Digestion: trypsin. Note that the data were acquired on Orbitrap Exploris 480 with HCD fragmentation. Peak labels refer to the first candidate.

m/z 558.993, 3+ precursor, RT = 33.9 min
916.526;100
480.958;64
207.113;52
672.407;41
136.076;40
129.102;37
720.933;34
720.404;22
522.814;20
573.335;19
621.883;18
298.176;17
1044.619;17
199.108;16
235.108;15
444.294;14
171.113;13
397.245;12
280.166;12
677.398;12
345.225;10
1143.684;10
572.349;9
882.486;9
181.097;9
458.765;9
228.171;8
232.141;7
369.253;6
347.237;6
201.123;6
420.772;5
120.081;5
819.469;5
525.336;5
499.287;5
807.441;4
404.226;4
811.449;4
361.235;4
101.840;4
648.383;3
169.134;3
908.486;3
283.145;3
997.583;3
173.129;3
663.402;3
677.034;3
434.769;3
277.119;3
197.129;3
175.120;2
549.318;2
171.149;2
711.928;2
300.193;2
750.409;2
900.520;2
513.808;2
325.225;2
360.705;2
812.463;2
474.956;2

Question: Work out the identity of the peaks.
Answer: {"y1": 175.120, "y2": 232.141, "y3": 345.225, "y4": 444.294, "y5": 573.335, "y6": 720.404, "y6++": 360.705, "y7": 819.469, "y8": 916.526, "y8++": 458.765, "y9": 1044.619, "y9++": 522.814, "y10": 1143.684, "y10++": 572.349, "y11++": 621.883, "y12++": 672.407, "y13++": 720.933, "y13+++": 480.958, "b2": 235.108, "y9-H2O++": 513.808, "y12-H2O++": 663.402, "y13-H2O++": 711.928, "a2": 207.113, "internal PV-CO": 169.134, "internal IG": 171.113, "internal TV-CO": 173.129, "internal PT-H2O": 181.097, "internal PV": 197.129, "internal PT": 199.108, "internal TV": 201.123, "internal VK": 228.171, "internal FE": 277.119, "internal PTV-H2O": 280.166, "internal PTV": 298.176, "internal TVV": 300.193, "internal VKP": 325.225, "internal PTVV": 397.245, "internal PTVVK": 525.336, "immonium F": 120.081, "immonium Y": 136.076}

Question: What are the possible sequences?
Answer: AYPTVVKPVFEVIGR - 99%